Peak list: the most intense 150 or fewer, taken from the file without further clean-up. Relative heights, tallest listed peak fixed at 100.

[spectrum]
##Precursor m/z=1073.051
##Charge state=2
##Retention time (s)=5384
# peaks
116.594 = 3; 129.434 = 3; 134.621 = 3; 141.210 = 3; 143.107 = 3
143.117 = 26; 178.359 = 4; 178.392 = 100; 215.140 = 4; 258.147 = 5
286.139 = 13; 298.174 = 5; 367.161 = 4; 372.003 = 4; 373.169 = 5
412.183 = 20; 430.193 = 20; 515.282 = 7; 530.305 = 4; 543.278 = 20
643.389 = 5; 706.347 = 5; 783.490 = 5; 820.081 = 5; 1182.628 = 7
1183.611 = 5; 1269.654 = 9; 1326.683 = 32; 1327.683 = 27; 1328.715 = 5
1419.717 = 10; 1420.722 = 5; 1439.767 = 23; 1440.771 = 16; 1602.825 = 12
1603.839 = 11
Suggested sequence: (cam)-IDSGLYLGSGYFTAIQNLR 70%
Measured neutral mass: 2144.087 Da
Peak assignments:
143.117,a1+
258.147,a2+
286.139,b2+
373.169,b3+
412.183,b4-H2O+
430.193,b4+
515.282,a5+
530.305,y4+
543.278,b5+
643.389,y5+
706.347,b6+
1182.628,y10+
1269.654,y11+
1326.683,y12+
1327.683,y12+ M+1
1439.767,y13+
1440.771,y13+ M+1
1602.825,y14+
1603.839,y14+ M+1

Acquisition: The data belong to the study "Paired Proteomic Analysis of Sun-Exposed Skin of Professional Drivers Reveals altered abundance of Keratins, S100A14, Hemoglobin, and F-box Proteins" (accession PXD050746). The sample analysed here came from Homo sapiens. Conditions of this sample: material: facial skin (microdermabrasion sample). Proteins were cut into peptides with trypsin. Instrument: Orbitrap Fusion Lumos; fragmentation: HCD.